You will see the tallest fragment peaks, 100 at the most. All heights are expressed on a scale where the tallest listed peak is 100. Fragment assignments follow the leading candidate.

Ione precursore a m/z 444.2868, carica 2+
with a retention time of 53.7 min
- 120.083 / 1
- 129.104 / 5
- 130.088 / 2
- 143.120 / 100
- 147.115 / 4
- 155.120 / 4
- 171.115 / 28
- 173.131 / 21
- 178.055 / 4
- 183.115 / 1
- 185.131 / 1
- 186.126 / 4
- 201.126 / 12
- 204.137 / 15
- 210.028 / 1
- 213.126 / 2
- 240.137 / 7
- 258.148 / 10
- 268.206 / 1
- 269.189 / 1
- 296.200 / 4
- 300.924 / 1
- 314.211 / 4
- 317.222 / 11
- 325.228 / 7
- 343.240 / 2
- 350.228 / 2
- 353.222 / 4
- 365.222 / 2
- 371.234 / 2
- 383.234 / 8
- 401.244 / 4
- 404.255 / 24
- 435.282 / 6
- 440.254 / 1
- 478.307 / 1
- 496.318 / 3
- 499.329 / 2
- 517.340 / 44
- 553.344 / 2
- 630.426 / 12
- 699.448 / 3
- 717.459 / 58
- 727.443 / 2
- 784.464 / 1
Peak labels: 147.12 y1 +K, 204.14 y2 +G, 317.22 y3 +L, 404.26 y4 +S, 517.34 y5 +L, 630.43 y6 +I, 717.46 y7 +S, 171.12 b2 +GL, 258.15 b3 +S, 371.23 b4 +I, 129.10 y1-H2O, 130.09 y1-NH3, 186.13 y2-H2O, 499.33 y5-H2O, 699.45 y7-H2O, 350.23 y7-H2O++, 240.14 b3-H2O, 353.22 b4-H2O, 553.34 b6-H2O, 143.12 a2, 343.24 a4, 435.28 parent-H2O++, 173.13 int(LS-CO), 183.12 int(LS-H2O), 201.13 int(LS), 296.20 int(LSI-H2O), 314.21 int(LSI), 401.24 int(SILS)
Sequence: GLSILSLGK (99%)
Mods: none
Explained intensity: 90%
Backbone bonds with an ion: 7 of 8
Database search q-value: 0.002
Observed mass: 886.559 Da

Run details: Cleavage enzyme: trypsin. Spectra from Q Exactive HF-X, fragmentation method HCD.